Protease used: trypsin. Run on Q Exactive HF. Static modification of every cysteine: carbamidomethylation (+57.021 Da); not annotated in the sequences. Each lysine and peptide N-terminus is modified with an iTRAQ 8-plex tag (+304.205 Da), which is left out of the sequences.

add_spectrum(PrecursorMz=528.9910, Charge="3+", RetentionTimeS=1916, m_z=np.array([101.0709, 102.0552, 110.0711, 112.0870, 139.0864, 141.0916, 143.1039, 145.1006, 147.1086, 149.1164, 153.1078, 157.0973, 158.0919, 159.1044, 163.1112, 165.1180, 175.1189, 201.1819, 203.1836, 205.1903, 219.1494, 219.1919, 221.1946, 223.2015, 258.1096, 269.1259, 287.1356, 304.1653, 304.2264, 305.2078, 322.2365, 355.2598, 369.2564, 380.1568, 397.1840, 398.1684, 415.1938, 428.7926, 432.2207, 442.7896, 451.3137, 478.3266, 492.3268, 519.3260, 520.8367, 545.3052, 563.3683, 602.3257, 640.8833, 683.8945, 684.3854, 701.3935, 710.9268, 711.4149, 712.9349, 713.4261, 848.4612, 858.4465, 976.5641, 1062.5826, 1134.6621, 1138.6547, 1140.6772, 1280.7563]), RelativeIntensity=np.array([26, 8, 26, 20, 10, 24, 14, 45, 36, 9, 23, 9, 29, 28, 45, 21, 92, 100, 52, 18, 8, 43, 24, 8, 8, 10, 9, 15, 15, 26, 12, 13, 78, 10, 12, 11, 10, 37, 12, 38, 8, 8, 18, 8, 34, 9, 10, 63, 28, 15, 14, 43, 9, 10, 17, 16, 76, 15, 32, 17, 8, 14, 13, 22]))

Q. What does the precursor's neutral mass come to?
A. Neutral mass = 3 × (m/z − 1.00728) = 1583.951 Da.

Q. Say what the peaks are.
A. [(175.1189, "y1 +R"), (304.1653, "y2 +E"), (432.2207, "y3 +Q"), (545.3052, "y4 +L"), (602.3257, "y5 +G"), (701.3935, "y6 +V"), (848.4612, "y7 +F"), (369.2564, "b1(2+) +K"), (442.7896, "b2(2+) +F"), (492.3268, "b3(2+) +V"), (520.8367, "b4(2+) +G"), (158.0919, "y1-NH3"), (287.1356, "y2-NH3"), (415.1938, "y3-NH3"), (101.0709, "imm Q"), (102.0552, "imm E"), (112.0870, "imm R-NH3")]

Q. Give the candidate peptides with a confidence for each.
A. KFVGLQER (confidence 99%)

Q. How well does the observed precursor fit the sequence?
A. The computed m/z is 528.9942; the error is therefore -6.1 ppm.

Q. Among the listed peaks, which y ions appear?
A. y1, y2, y3, y4, y5, y6 and y7.